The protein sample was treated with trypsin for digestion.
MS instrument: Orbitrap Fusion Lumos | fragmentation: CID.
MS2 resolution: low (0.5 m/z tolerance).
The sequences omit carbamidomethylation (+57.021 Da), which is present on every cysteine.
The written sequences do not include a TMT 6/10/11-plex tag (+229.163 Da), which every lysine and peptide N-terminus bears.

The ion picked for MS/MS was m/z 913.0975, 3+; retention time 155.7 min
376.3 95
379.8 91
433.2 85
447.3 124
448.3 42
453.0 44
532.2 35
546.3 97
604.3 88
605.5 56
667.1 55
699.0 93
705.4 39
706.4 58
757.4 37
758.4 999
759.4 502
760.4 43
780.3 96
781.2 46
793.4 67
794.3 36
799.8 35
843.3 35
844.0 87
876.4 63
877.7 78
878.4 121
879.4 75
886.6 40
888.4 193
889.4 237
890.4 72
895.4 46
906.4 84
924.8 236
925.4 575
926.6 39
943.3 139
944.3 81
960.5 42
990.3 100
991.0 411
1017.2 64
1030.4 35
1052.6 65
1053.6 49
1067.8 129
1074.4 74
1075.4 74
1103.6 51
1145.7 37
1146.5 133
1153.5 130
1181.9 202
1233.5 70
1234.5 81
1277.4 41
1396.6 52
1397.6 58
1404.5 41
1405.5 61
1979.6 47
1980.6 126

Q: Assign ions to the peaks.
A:
mz,ion
376.3,y1
379.8,y5 2+
447.3,y2
448.3,y2 isotope
546.3,y3
699.0,b10 2+
706.4,b4
758.4,y5
759.4,y5 isotope
793.4,b5
794.3,b5 isotope
843.3,b12 2+
878.4,a6
888.4,b6-H2O
889.4,y6
890.4,y6 isotope
906.4,b6
924.8,b13 2+
990.3,b14 2+
1052.6,y7
1053.6,y7 isotope
1181.9,b18 2+
1233.5,b9
1396.6,b10

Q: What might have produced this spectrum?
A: CGVCSLPTEYCEYMPDVAK
How sure: confident

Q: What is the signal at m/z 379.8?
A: m/z 379.8 is labelled y5 2+, which refers to the last 5 residues (PDVAK), charge 2+.

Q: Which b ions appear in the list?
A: b4, b5, b6, b9, b10, b12, b13, b14 and b18.